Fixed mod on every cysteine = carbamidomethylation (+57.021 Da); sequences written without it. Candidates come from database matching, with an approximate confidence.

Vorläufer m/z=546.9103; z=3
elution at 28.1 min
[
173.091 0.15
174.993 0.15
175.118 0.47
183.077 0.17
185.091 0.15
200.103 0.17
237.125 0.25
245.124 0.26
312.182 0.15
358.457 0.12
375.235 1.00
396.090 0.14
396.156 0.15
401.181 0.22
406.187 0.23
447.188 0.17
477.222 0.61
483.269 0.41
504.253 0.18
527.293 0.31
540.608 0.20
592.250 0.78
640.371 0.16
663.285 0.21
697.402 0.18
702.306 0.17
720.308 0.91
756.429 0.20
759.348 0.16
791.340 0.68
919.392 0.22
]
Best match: (pyro)-EATYATTQAGADACAR (prob. 55%); else none of these (prob. 45%)
Measured neutral mass: 1637.709 Da
Peak identities: 720.308 b7, 592.250 y5, 791.340 y8, 477.222 y4, 175.118 y1, 406.187 y3, 919.392 y9, 663.285 y6, 702.306 b7-H2O, 447.188 b4, 183.077 b2, 200.103 internal QA, 173.091 internal AT

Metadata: The specimen is from Cupriavidus metallidurans CH34. Experimental condition: medium: Tris-buffered mineral salt medium with sodium gluconate. Digestion protease: trypsin. MS/MS on Orbitrap Exploris 480, fragmentation by HCD.